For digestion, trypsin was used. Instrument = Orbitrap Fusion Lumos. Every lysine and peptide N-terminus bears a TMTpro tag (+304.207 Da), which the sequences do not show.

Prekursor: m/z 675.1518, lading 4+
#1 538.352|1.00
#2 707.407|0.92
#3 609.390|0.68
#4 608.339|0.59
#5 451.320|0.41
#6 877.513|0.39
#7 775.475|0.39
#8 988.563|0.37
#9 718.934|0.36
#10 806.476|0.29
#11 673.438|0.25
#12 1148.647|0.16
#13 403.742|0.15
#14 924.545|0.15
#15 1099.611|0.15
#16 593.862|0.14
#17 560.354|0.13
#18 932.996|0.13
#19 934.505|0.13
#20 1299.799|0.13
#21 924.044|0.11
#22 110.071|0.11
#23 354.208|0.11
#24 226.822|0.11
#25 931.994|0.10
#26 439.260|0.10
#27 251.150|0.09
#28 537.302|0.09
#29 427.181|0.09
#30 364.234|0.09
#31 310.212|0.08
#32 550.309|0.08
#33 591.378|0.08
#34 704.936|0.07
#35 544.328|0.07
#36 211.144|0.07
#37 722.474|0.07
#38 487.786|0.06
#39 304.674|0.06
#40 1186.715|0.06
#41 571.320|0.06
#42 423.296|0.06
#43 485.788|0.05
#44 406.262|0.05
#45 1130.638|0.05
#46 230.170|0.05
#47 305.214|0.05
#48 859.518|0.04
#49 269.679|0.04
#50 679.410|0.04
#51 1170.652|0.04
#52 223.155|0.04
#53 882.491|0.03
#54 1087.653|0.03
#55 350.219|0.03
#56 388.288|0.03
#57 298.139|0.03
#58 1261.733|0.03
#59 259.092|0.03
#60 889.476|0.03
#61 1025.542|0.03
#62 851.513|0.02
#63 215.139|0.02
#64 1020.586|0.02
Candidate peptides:
1. TMAVVAPLVLHLPAEEIASK: secure
PTMs: only the fixed ones; Theoretical neutral mass: 2696.5796 Da; Backbone bonds with an ion: 17 of 19; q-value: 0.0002; Observed mass: 2696.578 Da
Assigned peaks: 538.352 = y2, 707.407 = b4, 609.390 = y3, 608.339 = b3, 451.320 = y1, 877.513 = b6, 775.475 = b12++, 988.563 = b16++, 718.934 = b11++, 806.476 = b5, 673.438 = internal PLVLHL, 1148.647 = y8, 924.545 = b15++ iso1, 560.354 = internal PLVLH, 1299.799 = b10, 924.044 = b15++, 110.071 = imm H, 251.150 = internal LH, 537.302 = b2, 427.181 = internal PAEE, 364.234 = internal LHL, 310.212 = internal PLV, 591.378 = y3-H2O, 211.144 = internal PL, 722.474 = y4, 1186.715 = b9, 423.296 = internal PLVL, 406.262 = b1, 1130.638 = y8-H2O, 305.214 = intact tag, 859.518 = b14++, 269.679 = y2++, 679.410 = a4, 223.155 = internal LH-CO, 1087.653 = b8, 350.219 = internal VLH, 298.139 = internal PAE, 1261.733 = y9, 259.092 = internal EE, 851.513 = y5